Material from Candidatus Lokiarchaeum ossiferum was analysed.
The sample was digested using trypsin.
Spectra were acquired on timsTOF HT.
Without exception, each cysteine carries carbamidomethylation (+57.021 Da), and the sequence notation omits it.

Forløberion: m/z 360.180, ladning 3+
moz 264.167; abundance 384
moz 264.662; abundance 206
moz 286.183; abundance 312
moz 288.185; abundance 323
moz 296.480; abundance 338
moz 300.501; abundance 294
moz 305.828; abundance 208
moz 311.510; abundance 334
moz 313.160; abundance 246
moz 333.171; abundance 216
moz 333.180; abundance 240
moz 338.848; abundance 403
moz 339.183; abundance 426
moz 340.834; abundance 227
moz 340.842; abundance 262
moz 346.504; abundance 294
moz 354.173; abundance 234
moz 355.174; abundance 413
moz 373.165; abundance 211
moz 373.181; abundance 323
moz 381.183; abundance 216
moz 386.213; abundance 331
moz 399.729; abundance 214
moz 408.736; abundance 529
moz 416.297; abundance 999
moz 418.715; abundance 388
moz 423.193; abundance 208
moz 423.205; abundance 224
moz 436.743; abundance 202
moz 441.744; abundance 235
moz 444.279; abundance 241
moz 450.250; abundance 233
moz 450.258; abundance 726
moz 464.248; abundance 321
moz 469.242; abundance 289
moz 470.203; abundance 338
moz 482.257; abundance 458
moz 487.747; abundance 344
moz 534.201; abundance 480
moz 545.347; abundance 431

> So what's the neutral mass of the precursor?
Taking the proton mass 1.00728 off the m/z and then multiplying by 3 gives 1077.518 Da.

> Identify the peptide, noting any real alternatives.
DM(+15.99)RDELRK - 0.95

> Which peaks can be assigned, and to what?
264.167 is y(4)-H2O++, 264.662 is y(4)-NH3++, 286.183 is y(2)-NH3, 338.848 is prec-CH4SO+++, 339.183 is prec-CH4SO+++ isotope, 354.173 is prec-H2O+++, 355.174 is b(3)-CH4SO, 399.729 is y(6)-H2O++, 408.736 is y(6)++, 416.297 is y(3), 450.258 is y(7)-CH4SO++, 470.203 is b(4)-CH4SO, 482.257 is y(7)++, 534.201 is b(4), 545.347 is y(4)

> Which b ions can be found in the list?
b4.

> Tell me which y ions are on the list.
y3, y4, y6 and y7.